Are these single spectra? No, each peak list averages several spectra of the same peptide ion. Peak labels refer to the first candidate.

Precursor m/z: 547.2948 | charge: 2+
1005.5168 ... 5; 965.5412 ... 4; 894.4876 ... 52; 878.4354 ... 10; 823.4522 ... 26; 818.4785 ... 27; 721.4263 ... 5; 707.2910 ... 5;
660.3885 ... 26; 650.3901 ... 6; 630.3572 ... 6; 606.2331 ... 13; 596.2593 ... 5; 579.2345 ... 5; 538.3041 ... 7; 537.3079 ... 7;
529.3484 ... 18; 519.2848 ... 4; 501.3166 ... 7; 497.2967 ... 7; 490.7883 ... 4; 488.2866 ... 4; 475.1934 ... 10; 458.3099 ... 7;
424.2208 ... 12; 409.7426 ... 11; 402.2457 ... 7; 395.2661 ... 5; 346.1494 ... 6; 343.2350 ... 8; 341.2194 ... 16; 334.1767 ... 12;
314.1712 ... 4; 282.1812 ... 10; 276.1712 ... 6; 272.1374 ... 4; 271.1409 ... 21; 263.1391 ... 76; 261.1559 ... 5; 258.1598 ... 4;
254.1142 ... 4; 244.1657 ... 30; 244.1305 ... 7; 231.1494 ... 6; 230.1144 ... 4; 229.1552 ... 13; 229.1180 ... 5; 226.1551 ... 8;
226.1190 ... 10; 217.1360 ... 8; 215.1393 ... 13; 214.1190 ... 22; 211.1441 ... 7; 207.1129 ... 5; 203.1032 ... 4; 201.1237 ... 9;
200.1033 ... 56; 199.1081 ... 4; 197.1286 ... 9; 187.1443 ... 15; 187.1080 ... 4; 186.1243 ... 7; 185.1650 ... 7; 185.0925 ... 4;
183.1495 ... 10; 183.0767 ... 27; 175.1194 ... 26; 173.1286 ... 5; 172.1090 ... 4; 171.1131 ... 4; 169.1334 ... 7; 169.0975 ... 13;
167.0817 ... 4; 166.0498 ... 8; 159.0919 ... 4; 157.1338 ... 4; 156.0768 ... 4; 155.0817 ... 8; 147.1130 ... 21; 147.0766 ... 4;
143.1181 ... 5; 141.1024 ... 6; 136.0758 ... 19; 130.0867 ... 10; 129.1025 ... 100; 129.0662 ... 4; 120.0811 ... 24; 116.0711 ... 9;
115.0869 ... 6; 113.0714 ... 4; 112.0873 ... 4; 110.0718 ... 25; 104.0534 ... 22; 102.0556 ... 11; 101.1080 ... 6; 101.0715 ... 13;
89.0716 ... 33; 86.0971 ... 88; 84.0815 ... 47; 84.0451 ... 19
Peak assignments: [(175.1194, "y1 +R"), (458.3099, "y4 +AVI"), (529.3484, "y5 +A"), (660.3885, "y6 +M"), (823.4522, "y7 +Y"), (894.4876, "y8 +A"), (200.1033, "b2 +AQ"), (271.1409, "b3 +A"), (1005.5168, "y9-17"), (183.0767, "b2-17"), (254.1142, "b3-17"), (172.1090, "a2"), (84.0451, "imm. Q-17"), (86.0971, "imm. L/I"), (101.0715, "imm. Q"), (104.0534, "imm. M"), (112.0873, "imm. R-17"), (136.0758, "imm. Y")]
Best candidate: AQAYMAAVIR
Reliability: near certain, 99%
Modified residues: none
Elemental formula: C48H80N14O13S
Monoisotopic mass: 1092.5750 Da

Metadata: The sample comes from Escherichia coli. Note that fragmentation was by HCD.